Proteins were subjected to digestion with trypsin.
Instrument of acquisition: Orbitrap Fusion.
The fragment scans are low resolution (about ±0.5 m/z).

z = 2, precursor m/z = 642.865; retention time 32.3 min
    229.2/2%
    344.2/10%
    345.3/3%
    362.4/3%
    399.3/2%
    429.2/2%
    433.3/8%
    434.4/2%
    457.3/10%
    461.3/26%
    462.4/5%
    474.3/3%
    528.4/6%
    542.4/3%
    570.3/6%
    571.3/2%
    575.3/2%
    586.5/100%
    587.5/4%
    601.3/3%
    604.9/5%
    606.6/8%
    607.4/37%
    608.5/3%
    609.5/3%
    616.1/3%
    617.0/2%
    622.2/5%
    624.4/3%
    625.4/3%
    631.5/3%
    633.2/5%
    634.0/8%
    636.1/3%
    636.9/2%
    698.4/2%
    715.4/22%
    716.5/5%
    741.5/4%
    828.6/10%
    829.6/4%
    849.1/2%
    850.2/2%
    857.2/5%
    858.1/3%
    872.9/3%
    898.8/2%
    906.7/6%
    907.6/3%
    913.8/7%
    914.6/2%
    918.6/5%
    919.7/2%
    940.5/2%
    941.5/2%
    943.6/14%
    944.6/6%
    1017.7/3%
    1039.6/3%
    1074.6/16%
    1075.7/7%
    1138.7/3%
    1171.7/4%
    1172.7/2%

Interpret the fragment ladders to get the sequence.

Given a precursor m/z of 642.865 and a charge of 2+, the neutral mass equals 1283.715 Da.

y series (read from the C-terminus; start 19.018, water plus a proton):
y? 345.3: +326.3 = tentatively Y + Y
y? 474.3: +129.0 = E
y? 715.4: +241.1 = maybe K/Q + L/I; order not shown
y? 828.6: +113.2 = L/I
y? 943.6: +115.0 = D
y? 1074.6: +131.0 = M
y? 1171.7: +97.1 = P
What is left from the last y ion to MH+: 113.0 = L/I

b series, read from the N-terminus, beginning at a proton (1.007):
b? 570.3: +569.3 = an unresolved gap
b? 940.5: +370.2 = an unresolved gap
b? 1039.6: +99.1 = V
b? 1138.7: +99.1 = V
Mass difference, last b ion to MH+ minus H2O: 128.0 = K/Q

Partial sequence: LPMDL{241.1}EVV(K/Q). Mass does not tell L from I, so L stands for either.

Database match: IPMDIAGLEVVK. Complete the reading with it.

AGL weighs 241.143, for the gap of 241.1.
The peptide's calculated mass is 1283.716 Da.

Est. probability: 99%
Explained peaks: 586.5 -> y11 2+, 715.4 -> y7, 1074.6 -> y10, 943.6 -> y9, 457.3 -> b4 or y4-NH3, 828.6 -> y8, 1075.7 -> y10 isotope, 944.6 -> y9 isotope, 570.3 -> b5, 716.5 -> y7 isotope, 829.6 -> y8 isotope, 1171.7 -> y11, 1138.7 -> b11, 1039.6 -> b10, 345.3 -> y3, 474.3 -> y4, 571.3 -> b5 isotope, 1172.7 -> y11 isotope, 940.5 -> b9, 229.2 -> y2-NH3, 429.2 -> a4